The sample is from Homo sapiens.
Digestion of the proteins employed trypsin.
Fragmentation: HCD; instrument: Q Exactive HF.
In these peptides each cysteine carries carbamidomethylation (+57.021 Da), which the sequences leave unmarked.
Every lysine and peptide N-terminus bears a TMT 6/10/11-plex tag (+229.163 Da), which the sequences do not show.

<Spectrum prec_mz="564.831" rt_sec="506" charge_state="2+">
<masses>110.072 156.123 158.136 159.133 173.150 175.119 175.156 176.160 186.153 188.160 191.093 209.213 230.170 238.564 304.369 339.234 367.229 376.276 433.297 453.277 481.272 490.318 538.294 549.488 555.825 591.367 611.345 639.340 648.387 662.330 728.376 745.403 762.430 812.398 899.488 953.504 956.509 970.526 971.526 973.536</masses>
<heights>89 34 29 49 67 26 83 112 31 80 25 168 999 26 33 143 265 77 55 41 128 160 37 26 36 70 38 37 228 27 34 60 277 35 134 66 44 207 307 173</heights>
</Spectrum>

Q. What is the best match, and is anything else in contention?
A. HNGTGGK, firm, 99%

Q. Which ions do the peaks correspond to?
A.
- Imm-H, 110.07
- tag ion, 230.17
- a1+, 339.23
- b1+, 367.23
- y1+, 376.28
- y2+, 433.30
- a2+, 453.28
- b2+, 481.27
- y3+, 490.32
- b3+, 538.29
- parent-H2O++, 555.83
- y4+, 591.37
- a4+, 611.35
- b4+, 639.34
- y5+, 648.39
- y6-NH3+, 745.40
- y6+, 762.43

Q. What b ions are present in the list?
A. b1, b2, b3 and b4.